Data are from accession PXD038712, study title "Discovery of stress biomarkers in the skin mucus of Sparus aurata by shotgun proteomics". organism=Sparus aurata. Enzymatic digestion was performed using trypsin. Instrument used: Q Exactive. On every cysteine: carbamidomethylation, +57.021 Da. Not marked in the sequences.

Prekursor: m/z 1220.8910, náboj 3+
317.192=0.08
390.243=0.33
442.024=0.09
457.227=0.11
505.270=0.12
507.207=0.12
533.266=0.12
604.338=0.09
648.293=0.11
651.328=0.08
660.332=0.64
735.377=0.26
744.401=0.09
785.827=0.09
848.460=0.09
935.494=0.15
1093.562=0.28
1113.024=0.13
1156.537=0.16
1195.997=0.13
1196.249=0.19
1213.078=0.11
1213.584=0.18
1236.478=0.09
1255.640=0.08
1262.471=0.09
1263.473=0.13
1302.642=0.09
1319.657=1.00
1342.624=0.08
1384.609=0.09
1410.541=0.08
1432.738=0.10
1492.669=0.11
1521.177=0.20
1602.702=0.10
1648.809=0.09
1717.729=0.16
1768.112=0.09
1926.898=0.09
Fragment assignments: [(390.243, "y3"), (505.270, "y4"), (604.338, "y5"), (735.377, "y6"), (848.460, "y7"), (935.494, "y8"), (1093.562, "y10"), (1319.657, "y12"), (660.332, "y12^2"), (1432.738, "y13"), (1648.809, "y15"), (1113.024, "y23^2"), (1156.537, "y24^2"), (1213.078, "y25^2"), (1492.669, "y30^2"), (1521.177, "y31^2"), (1602.702, "y32^2"), (1717.729, "y34^2"), (457.227, "b4"), (1236.478, "b11"), (651.328, "y12-18^2"), (507.207, "internal-IDDY"), (1213.584, "y25^2+i")]
Match: LIDDYGGDEEELSGGGGAGGYSELPEGTSIMVDSKR, 90%
Theoretical neutral mass: 3659.6421 Da
Bond coverage: 17 of 35
Protein: Purine rich element binding protein B (PURB, A0A671X7F6)
Residues: 198-233
Taxon: Sparus aurata
Neutral mass: 3659.651 Da